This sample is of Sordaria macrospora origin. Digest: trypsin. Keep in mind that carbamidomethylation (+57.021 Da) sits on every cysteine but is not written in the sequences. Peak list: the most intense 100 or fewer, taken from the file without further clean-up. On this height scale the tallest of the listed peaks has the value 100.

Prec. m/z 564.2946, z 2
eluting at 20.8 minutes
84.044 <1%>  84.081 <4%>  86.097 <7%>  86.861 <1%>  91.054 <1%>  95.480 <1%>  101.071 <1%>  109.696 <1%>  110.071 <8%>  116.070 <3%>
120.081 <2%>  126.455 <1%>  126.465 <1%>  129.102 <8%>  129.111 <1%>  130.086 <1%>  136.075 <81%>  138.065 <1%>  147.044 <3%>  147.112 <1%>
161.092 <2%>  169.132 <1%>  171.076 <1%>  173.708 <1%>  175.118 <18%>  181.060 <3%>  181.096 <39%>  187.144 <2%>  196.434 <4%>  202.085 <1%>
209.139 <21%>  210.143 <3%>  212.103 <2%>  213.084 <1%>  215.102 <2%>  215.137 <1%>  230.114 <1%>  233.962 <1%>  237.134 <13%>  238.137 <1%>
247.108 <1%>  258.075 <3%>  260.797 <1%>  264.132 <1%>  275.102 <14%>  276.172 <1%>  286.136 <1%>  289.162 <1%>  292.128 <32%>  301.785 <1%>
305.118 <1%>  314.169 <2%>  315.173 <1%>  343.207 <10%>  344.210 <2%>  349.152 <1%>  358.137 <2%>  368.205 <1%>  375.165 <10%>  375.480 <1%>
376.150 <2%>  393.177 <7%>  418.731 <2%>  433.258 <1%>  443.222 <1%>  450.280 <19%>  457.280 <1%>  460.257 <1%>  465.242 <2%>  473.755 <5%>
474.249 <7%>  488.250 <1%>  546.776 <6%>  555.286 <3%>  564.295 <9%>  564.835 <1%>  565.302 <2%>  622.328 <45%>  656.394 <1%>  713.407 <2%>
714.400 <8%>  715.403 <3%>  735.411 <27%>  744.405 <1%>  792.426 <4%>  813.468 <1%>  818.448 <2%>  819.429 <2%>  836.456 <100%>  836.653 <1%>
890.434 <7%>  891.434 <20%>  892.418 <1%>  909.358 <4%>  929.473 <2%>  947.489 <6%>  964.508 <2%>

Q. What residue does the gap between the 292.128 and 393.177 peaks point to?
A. The two peaks differ by 101.049; this matches threonine (T), residue mass 101.048.

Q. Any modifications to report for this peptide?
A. No, none.

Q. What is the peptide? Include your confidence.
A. YQTLGDFKR
Match probability: 99%

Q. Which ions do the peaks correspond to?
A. 175.118 (y1 +R), 450.280 (y3 +FK), 622.328 (y5 +GD), 735.411 (y6 +L), 368.205 (y6++), 836.456 (y7 +T), 418.731 (y7++), 964.508 (y8 +Q), 292.128 (b2 +YQ), 393.177 (b3 +T), 433.258 (y3-NH3), 818.448 (y7-H2O), 819.429 (y7-NH3), 947.489 (y8-NH3), 473.755 (y8-H2O++), 474.249 (y8-NH3++), 275.102 (b2-NH3), 375.165 (b3-H2O), 376.150 (b3-NH3), 488.250 (b4-H2O), 264.132 (a2), 555.286 (p-H2O++), 564.295 (p++), 187.144 (int TL-CO), 212.103 (int QT-H2O), 215.137 (int TL), 230.114 (int QT), 276.172 (int FK), 286.136 (int LGD), 84.044 (immonium Q-NH3), 84.081 (immonium K-NH3), 86.097 (immonium L/I), 101.071 (immonium Q), 120.081 (immonium F), 129.111 (immonium R), 136.075 (immonium Y)

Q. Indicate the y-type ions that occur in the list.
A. y1, y3, y5, y6, y7 and y8.

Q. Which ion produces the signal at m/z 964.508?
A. Ion y8 is the peak at m/z 964.508: the last 8 residues (QTLGDFKR), charge 1+.

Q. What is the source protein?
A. Uncharacterized protein (SMACR_08133, A0A8S8ZDZ7), residues 492 to 500.

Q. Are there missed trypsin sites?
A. After K8; 1 in total.